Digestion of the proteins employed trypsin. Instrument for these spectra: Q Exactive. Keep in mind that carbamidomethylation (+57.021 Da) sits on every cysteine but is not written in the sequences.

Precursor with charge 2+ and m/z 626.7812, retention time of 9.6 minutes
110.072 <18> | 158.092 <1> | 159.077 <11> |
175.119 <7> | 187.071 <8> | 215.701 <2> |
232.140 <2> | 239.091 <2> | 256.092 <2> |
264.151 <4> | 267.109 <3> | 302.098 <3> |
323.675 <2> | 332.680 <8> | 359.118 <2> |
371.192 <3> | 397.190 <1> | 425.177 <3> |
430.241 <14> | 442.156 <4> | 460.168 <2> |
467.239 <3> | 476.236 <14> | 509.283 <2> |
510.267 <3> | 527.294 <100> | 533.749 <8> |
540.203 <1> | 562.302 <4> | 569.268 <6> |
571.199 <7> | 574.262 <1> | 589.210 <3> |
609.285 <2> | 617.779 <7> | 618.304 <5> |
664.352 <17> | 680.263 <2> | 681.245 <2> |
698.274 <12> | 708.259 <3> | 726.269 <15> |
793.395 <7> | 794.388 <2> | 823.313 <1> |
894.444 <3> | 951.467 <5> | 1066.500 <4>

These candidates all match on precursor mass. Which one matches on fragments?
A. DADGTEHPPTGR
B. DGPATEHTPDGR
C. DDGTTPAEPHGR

A, namely DADGTEHPPTGR. Matched b and y ions by option: 19 for A, 3 for B and 3 for C.

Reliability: 0.99
Labelled peaks:
110.07 imm(H)
158.09 y1-NH3
159.08 a2
175.12 y1
187.07 b2
232.14 y2
267.11 int(EH)
302.10 b3
323.68 y6-H2O 2+
332.68 y6 2+
359.12 b4
425.18 int(GTEH)
430.24 y4
442.16 b5-H2O
460.17 b5
476.24 y9 2+
509.28 y5-H2O
510.27 y5-NH3
527.29 y5
533.75 y10 2+
569.27 y11 2+
571.20 b6-H2O
589.21 b6
617.78 precursor-H2O 2+
664.35 y6
698.27 a7
708.26 b7-H2O
726.27 b7
793.40 y7
894.44 y8
951.47 y9
1066.50 y10